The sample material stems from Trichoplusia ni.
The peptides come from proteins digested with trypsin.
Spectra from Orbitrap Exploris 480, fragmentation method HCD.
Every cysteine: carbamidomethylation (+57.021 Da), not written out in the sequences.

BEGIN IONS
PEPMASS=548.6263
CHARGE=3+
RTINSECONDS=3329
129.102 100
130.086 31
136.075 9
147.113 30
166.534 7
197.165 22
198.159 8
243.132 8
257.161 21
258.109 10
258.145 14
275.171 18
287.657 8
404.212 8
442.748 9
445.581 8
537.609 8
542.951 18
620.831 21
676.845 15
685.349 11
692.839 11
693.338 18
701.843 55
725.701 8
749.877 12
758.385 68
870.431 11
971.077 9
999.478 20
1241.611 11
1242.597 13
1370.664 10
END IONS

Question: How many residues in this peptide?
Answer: Length: 13 residues.

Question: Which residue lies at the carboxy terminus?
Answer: K = lysine.

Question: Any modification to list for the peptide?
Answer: No reportable modification.

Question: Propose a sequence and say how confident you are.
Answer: KLEDELRQVEEQK
Est. probability: 0.99
Next best: nothing close

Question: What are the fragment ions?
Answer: 129.102: y1-18; 130.086: y1-17; 147.113: y1; 243.132: internal LE; 257.161: y2-18; 258.109: internal EQ; 258.145: y2-17; 275.171: y2; 404.212: y3; 442.748: b7^2; 542.951: p-17^3; 620.831: b10^2; 676.845: b11-17^2; 685.349: b11^2; 692.839: y11-18^2; 693.338: y11-17^2; 701.843: y11^2; 749.877: y12-17^2; 758.385: y12^2

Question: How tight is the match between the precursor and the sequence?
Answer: theoretical_mz=548.6248; error=+2.7 ppm.